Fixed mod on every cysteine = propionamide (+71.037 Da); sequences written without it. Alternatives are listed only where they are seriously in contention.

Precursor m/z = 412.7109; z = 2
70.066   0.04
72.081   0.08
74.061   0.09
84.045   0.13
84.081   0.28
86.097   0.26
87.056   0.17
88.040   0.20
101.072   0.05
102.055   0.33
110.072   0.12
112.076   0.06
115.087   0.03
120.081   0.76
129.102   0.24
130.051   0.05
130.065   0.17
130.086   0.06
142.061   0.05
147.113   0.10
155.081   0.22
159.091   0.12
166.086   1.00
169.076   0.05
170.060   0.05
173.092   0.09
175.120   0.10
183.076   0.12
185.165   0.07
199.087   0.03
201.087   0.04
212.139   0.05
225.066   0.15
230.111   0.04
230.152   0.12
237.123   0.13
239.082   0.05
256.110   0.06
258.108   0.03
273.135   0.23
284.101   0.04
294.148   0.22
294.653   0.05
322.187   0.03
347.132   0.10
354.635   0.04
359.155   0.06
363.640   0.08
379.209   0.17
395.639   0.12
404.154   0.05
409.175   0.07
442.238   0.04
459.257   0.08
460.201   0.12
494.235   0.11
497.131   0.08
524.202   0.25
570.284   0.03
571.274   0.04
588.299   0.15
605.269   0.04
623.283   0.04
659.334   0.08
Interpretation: KTTQEAF (85%)
Mods: none
Formula: C36H57N9O13
Theoretical neutral mass: 823.4076 Da
Precursor mass error: -0.4 ppm
Cleavages seen: 4 of 6
Protein match: Fructose-bisphosphate aldolase B (ALDOB, Q3T0S5)
Neutral mass: 823.407 Da
Termini: one end was not made by the enzyme
Peaks accounted for: immonium T 74.061; immonium E-H2O 84.045; immonium K-NH3 84.081; immonium Q 101.072; immonium E 102.055; immonium F 120.081; y1 166.086; b2-H2O 212.139; b2 230.152; y2 237.123; b5^2 294.653; int. TQE 359.155; b4 459.257; int. TTQE 460.201; b5-H2O 570.284; b5-NH3 571.274; b5 588.299; b6 659.334

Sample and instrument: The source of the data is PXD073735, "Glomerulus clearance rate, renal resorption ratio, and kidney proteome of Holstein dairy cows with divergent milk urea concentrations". Material from Bos taurus was analysed. The sample: strain: German Holstein; material: kidney cortex and medulla; medium: total mixed ration, 15% crude protein. Digestion enzyme: trypsin. Mass spectrometer used: Q Exactive HF.